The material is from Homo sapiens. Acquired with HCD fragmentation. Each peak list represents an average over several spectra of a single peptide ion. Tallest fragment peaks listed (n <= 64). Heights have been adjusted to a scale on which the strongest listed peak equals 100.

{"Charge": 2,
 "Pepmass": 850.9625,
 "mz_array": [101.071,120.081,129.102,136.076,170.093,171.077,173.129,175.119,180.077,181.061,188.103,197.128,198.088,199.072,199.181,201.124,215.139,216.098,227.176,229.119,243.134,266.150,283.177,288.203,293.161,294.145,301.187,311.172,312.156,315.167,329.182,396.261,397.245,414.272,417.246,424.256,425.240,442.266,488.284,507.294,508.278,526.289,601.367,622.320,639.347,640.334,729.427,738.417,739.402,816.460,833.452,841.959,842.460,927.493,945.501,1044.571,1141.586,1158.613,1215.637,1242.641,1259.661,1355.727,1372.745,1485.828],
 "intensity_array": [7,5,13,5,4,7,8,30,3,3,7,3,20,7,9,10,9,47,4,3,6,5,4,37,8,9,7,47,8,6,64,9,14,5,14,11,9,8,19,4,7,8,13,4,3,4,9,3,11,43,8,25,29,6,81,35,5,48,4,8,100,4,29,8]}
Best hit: QSLITNVESQLAEIR
Probability correct: 0.99
PTMs: none
Formula: C72H125N21O26
Matched intensity: 88%
Backbone bonds with an ion: 13 of 14
Fragment matches:
1259.661 y11
945.501 y8
329.182 b3
1158.613 y10
216.098 b2
311.172 b3-18
816.460 y7
288.203 y2
1044.571 y9
175.119 y1
1372.745 y12
842.460 prec-18^2+ iso1
841.959 prec-18^2+
198.088 b2-18
488.284 y4
417.246 y3
601.367 y5
424.256 b4-18
739.402 b7-17
201.124 internal-SL
215.139 internal-IT
425.240 b4-17
199.181 internal-LI-28
729.427 y6
173.129 internal-SL-28
442.266 b4
312.156 b3-17
1242.641 y11-17
526.289 b5-17
1485.828 y13
101.071 a1
188.103 a2
301.187 a3
199.072 b2-17
927.493 y8-18
315.167 internal-TNV
243.134 internal-EI
414.272 a4
1141.586 y10-17
227.176 internal-LI
1355.727 y12-17
640.334 b6-17
229.119 internal-VE
197.128 internal-IT-18
639.347 b6-18
738.417 b7-18